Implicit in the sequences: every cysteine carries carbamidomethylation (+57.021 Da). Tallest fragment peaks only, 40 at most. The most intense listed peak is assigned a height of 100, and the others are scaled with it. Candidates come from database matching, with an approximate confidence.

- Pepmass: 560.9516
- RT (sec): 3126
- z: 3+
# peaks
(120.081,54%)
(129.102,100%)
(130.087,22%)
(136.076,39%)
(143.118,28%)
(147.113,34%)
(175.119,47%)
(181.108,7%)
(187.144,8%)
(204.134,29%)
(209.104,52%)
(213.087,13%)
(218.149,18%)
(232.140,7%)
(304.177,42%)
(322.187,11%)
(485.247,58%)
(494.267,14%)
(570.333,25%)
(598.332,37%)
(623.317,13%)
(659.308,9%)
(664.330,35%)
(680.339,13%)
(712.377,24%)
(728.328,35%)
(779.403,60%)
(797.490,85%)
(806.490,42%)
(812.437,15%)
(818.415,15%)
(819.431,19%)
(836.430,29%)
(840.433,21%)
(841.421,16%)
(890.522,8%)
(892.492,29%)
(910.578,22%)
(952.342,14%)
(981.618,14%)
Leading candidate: GRDVGLNQISM[Oxidation]FEAK
Match confidence: confident, 99%
Lower-ranked matches: nothing close
Mods: oxidation on M11; Formula: C71H117N21O24S; Bonds covered: 8 of 14; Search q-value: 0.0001; Neutral mass: 1679.833 Da; Residues the ladder does not order: G1-G5, S10-M11, F12-E13
Peak labels: imm F at 120.081 | y1-H2O at 129.102 | y1-NH3 at 130.087 | y1 at 147.113 | y2 at 218.149 | b5 at 485.247 | y4 at 494.267 | a6 at 570.333 | b6 at 598.332 | y6-CH4SO at 664.330 | b7 at 712.377 | y6 at 728.328 | a8 at 812.437 | b8 at 840.433 | y7 at 841.421

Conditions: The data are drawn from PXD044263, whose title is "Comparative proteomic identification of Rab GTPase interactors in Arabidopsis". Organism of origin: Arabidopsis thaliana. Sample conditions: strain: Col-0; material: roots; treatment: naphthyl acetic acid; dose: 5 µM; time: 3 days after treatment (17 days growth); medium: 0.3x Murashige and Skoog, 1% sucrose, liquid; extract: anti-GFP co-immunoprecipitation of crosslinked microsomes. Protease used: trypsin. MS/MS acquired on Q Exactive.